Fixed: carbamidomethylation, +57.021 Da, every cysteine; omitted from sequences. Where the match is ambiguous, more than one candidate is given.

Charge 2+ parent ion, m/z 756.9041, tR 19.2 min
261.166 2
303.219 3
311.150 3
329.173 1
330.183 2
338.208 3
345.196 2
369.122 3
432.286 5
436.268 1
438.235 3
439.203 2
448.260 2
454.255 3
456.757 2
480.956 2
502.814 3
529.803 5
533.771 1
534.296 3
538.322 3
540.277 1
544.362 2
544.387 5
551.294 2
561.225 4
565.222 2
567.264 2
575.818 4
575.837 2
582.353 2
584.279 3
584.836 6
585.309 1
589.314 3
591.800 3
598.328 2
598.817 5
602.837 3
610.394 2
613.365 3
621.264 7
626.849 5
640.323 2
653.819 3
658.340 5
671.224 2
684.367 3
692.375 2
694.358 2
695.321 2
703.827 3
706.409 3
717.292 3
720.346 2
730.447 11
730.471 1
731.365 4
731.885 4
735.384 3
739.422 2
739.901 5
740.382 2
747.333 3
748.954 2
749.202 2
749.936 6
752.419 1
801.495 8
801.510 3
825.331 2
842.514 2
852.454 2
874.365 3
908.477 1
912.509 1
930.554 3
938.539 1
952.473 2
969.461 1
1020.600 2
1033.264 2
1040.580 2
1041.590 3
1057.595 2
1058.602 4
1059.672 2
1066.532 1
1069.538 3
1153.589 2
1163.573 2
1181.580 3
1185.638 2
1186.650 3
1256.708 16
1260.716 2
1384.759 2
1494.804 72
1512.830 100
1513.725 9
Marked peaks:
- y10+, 1256.708
- y5+, 730.447
- y6+, 801.495
- b5+, 584.279
- y9+ isotope, 1186.650
- y11-NH3++, 684.367
- y2+, 303.219
- y8-NH3+ isotope, 1041.590
- y4+, 544.362
- b6-NH3+, 695.321
- y8-NH3+, 1040.580
- y7-NH3++, 456.757
- b5-NH3+, 567.264
- y9+, 1185.638
- y11+, 1384.759
- b4-NH3+, 439.203
- y8+, 1057.595
- y7-NH3+, 912.509
- b8+, 969.461
Peptide call: QQAQQQAWLQKR
Match confidence: highly likely
Bonds covered: 9 of 11
Residues whose order the peaks leave open: L9-Q10, K11-R12

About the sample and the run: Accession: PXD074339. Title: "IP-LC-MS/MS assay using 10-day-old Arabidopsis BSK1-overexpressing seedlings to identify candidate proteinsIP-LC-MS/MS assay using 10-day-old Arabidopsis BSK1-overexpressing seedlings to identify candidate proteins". Taxon: Arabidopsis thaliana. Recorded for this sample: material: seedlings; time: 10 days; extract: anti-GFP immunoprecipitation. The digestion used trypsin. The instrument in this experiment was timsTOF Pro; ions were fragmented by CID.